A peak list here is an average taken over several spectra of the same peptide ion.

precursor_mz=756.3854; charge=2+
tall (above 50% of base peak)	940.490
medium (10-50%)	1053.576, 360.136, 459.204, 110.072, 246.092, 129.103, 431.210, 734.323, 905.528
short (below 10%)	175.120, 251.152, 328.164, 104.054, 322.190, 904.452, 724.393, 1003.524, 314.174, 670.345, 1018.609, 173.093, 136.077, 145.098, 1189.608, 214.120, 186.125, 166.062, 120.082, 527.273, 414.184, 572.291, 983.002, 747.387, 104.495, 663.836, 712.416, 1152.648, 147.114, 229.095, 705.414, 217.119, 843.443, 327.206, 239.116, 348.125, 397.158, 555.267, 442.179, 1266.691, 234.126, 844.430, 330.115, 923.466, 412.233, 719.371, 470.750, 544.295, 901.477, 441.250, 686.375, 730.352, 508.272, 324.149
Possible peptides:
* MNNVIPLQNSPER, 99%
Matched intensity: 57%
Bond coverage: 7 of 12
From protein: Probable site-specific recombinase (intM, P56979)
Protein positions: 1-13
Order not shown by the fragments: M1-N2, Q8-E12
Assigned peaks:
imm M: 104.05
y1: 175.12
internal-NV-CO: 186.13
internal-NV: 214.12
internal-NN: 229.10
b2: 246.09
internal-NVI: 327.21
internal-NNV: 328.16
b3: 360.14
a4: 431.21
internal-NNVI: 441.25
b4-NH3: 442.18
b4: 459.20
y8^2+: 470.75
a5: 544.30
b5-NH3: 555.27
b5: 572.29
y6: 730.35
prec-H2O^2+: 747.39
y7: 843.44
y8-NH3: 923.47
y8: 940.49
y9: 1053.58
y10: 1152.65
y11: 1266.69

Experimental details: The sample comes from Escherichia coli. Fragmented using HCD.